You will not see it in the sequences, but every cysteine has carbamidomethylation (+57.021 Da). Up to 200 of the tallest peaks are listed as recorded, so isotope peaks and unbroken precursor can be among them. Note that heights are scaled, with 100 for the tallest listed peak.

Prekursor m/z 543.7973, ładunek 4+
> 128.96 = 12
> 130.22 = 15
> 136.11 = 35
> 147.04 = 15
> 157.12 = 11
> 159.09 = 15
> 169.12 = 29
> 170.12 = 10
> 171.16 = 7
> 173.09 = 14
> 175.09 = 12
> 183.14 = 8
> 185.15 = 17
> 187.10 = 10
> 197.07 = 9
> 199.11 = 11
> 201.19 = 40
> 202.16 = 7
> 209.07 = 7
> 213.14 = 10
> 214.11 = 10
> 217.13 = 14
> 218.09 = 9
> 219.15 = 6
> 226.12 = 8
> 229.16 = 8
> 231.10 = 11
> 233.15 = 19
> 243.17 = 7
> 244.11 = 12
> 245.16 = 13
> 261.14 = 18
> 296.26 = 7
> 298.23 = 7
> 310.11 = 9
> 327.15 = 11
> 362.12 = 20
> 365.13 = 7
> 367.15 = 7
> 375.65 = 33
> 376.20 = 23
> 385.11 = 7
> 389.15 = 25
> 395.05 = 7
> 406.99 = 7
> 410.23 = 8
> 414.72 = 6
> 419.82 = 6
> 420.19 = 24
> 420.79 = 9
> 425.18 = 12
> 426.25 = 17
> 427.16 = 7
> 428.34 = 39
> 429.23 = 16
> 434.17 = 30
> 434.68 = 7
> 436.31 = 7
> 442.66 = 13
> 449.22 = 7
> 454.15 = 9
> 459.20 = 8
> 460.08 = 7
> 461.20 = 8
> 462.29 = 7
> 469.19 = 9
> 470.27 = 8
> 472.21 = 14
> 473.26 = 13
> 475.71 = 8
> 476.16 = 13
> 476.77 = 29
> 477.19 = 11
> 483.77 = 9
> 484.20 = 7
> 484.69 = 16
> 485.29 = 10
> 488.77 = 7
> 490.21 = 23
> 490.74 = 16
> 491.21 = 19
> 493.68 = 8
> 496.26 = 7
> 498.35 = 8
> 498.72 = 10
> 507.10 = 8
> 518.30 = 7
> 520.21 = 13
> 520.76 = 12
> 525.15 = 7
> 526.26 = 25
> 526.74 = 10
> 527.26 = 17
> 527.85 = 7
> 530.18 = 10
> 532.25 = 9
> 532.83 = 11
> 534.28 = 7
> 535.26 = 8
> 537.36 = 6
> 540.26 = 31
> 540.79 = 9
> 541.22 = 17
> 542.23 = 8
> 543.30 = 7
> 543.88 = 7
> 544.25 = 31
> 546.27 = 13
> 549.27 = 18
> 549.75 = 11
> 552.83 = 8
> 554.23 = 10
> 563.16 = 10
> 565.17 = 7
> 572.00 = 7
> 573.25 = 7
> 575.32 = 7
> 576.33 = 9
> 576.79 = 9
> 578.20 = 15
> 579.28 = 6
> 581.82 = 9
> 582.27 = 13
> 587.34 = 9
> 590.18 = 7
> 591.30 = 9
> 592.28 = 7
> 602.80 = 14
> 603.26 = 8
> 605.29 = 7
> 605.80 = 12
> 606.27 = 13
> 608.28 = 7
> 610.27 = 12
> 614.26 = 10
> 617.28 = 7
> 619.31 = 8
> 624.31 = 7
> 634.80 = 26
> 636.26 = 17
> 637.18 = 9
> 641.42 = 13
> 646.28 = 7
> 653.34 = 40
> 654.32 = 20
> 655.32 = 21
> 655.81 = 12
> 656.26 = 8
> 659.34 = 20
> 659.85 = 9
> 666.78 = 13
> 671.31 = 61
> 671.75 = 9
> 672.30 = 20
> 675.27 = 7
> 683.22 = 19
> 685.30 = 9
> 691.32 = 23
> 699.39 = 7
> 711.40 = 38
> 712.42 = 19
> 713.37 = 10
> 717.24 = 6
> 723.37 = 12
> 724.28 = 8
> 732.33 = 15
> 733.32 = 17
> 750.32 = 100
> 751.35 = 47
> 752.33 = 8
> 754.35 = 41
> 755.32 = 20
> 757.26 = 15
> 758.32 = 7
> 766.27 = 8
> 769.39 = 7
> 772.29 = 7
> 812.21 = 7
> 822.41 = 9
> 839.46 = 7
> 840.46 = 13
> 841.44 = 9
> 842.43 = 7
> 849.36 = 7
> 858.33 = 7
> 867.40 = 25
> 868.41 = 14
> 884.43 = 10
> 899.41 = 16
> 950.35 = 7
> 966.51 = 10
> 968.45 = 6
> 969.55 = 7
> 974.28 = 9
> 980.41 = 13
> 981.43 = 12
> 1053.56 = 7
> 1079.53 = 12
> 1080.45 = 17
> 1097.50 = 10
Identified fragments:
m/z 147.04: y(1) +K
m/z 261.14: y(2) +N
m/z 362.12: y(3) +T
m/z 490.21: y(4) +Q
m/z 750.32: y(6) +PY
m/z 375.65: y(6)^2
m/z 426.25: b(4)
m/z 554.23: b(5) +K
m/z 683.22: b(6) +E
m/z 754.35: b(7) +A
m/z 867.40: b(8) +I
m/z 490.74: b(9)^2 +I
m/z 1079.53: b(10) +V
m/z 540.26: b(10)^2
m/z 244.11: y(2)-NH3
m/z 472.21: y(4)-H2O
m/z 636.26: y(5)-NH3
m/z 732.33: y(6)-H2O
m/z 733.32: y(6)-NH3
m/z 197.07: b(2)-NH3
m/z 653.34: y(5) or y(11)^2
m/z 655.32: b(12)^2 or a(6)
m/z 136.11: imm(Y)
m/z 427.16: b(4) iso1
m/z 637.18: y(5)-NH3 iso1
m/z 751.35: y(6) iso1
m/z 755.32: b(7) iso1
m/z 868.41: b(8) iso1
Candidate sequences:
  GRPDKEAIIVTELPYQTNK (prob. 99%)
Mods: none
Formula: C96H158N26O31
Theoretical neutral mass: 2171.1586 Da
Explained intensity: 25%
Bond coverage: 12 of 18
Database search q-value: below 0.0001
Protein match: DNA gyrase subunit A (gyrA, Q10X34)
Position in protein: 256-274
Organism: Trichodesmium erythraeum
Observed mass: 2171.160 Da

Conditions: This sample is of Trichodesmium erythraeum IMS101 origin. Sample details: strain: IMS101. Enzymatic digestion was performed using trypsin. Tandem mass spectra were obtained on Orbitrap Fusion. Fragment masses are of low resolution, good to about 0.5 m/z.